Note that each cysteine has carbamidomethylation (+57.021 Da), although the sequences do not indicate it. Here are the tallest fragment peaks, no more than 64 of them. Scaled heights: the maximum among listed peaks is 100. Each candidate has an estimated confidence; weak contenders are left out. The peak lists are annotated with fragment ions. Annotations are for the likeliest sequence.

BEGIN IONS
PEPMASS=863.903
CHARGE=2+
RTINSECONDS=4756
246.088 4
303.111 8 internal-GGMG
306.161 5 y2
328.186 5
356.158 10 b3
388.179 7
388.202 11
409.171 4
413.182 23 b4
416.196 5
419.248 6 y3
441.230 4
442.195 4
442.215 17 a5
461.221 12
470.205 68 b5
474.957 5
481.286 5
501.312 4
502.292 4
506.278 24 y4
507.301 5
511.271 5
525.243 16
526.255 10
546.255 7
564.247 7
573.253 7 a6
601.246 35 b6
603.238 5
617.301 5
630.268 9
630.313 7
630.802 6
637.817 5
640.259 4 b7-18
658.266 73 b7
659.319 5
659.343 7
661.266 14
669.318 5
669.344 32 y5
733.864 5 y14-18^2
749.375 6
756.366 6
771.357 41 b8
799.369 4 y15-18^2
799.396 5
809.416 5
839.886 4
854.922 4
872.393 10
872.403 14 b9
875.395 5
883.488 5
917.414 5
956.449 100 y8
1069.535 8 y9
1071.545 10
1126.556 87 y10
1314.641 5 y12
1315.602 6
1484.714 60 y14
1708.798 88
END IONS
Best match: (-17.03)-QMLGGMGITGEYSIMR
Reliability: near certain
Chemical formula: C73H119N19O23S3 | Share of listed intensity explained: 65% | Cleavages seen: 12 of 15 | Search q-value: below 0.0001 | Measured neutral mass: 1725.791 Da | Order taken from the database: Q1-M2, G10-E11, M15-R16

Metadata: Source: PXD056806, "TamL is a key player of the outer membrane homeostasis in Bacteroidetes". Species of origin: Flavobacterium johnsoniae. Experimental condition: medium: CYE medium. enzyme=trypsin. MS used: timsTOF Pro.